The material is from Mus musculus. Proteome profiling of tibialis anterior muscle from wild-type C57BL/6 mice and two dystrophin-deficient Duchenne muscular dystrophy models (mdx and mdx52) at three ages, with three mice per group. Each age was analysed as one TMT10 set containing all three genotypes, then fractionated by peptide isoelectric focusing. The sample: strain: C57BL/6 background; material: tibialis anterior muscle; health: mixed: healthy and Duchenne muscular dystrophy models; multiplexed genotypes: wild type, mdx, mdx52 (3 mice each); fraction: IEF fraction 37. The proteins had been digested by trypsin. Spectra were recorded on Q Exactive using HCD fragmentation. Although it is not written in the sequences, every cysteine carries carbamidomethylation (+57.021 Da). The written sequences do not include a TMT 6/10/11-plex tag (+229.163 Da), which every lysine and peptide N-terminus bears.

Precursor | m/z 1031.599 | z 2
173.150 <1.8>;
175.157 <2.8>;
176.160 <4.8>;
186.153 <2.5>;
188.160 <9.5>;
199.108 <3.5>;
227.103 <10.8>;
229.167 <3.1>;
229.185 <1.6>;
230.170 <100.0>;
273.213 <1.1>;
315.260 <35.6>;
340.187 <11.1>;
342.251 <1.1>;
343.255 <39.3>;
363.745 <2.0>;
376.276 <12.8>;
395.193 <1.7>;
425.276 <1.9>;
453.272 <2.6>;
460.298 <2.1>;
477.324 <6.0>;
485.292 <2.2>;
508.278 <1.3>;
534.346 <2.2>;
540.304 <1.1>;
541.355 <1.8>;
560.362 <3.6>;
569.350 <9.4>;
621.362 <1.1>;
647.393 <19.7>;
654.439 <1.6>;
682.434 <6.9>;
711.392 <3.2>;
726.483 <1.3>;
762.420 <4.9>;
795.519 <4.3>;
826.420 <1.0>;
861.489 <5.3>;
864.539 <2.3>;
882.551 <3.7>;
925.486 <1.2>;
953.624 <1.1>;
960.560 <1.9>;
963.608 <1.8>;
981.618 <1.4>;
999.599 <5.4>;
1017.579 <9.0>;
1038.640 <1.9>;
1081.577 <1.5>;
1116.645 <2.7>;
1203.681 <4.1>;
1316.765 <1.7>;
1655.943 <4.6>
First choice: IPELLSVGVVDSM(+15.99)TK
Confidence: 99%
Could also be: none in contention
Modifications: oxidation on M13 | Elemental formula: C86[13C]8H162N18[15N]2O28S | Theoretical neutral mass: 2061.1797 Da | Intensity explained: 85% | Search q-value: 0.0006 | Protein: Leukocyte elastase inhibitor A (Serpinb1a, Q9D154) | Residues: 144-158 | Species: Mus musculus | Observed mass: 2061.183 Da
Ions assigned: y1 (376.28); y2 (477.32); y4 (711.39); y5 (826.42); y6 (925.49); y8 (1081.58); b1 (343.26); b3 (569.35); b4 (682.43); b5 (795.52); b6 (882.55); b7 (981.62); b8 (1038.64); y2-NH3 (460.30); y3-CH4SO (560.36); y4-CH4SO (647.39); y5-CH4SO (762.42); y6-CH4SO (861.49); y7-CH4SO (960.56); y8-CH4SO (1017.58); y9-CH4SO (1116.65); y10-CH4SO (1203.68); y11-CH4SO (1316.77); y14-CH4SO (1655.94); b6-H2O (864.54); b7-H2O (963.61); a1 (315.26); a3 (541.36); a4 (654.44); a7 (953.62); p-CH4SO^2 (999.60); internal-PEL (340.19); internal-PELL (453.27); internal-PELLS (540.30); tag ion (230.17)